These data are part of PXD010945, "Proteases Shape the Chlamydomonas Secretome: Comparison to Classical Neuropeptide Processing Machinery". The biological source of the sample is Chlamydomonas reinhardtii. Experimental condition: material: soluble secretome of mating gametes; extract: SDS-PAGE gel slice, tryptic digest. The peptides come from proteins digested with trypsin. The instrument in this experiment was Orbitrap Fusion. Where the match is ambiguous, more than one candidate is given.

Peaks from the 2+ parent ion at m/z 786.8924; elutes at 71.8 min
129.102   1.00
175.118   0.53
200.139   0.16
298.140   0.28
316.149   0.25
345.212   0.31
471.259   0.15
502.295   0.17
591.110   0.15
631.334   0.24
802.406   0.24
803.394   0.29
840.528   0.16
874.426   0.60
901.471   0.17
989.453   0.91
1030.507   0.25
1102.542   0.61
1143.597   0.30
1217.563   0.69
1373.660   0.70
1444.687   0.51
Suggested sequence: KAGVDIDAGDELVDR [90%]
Theoretical neutral mass: 1571.7791 Da
Error: -5.6 ppm
Protein: Phosphoribosylformylglycinamidine cyclo-ligase (CHLRE_07g318750v5, A8I6R4)
Residues: 55-69
Precursor neutral mass: 1571.770 Da
Order taken from the database: G3-V4, G9-D10, L12-D14
Annotation: [(175.12, "y1"), (200.14, "b2"), (471.26, "b5"), (502.30, "y4"), (631.33, "y5"), (803.39, "y7"), (874.43, "y8"), (989.45, "y9"), (1102.54, "y10"), (1217.56, "y11"), (1373.66, "y13"), (1444.69, "y14")]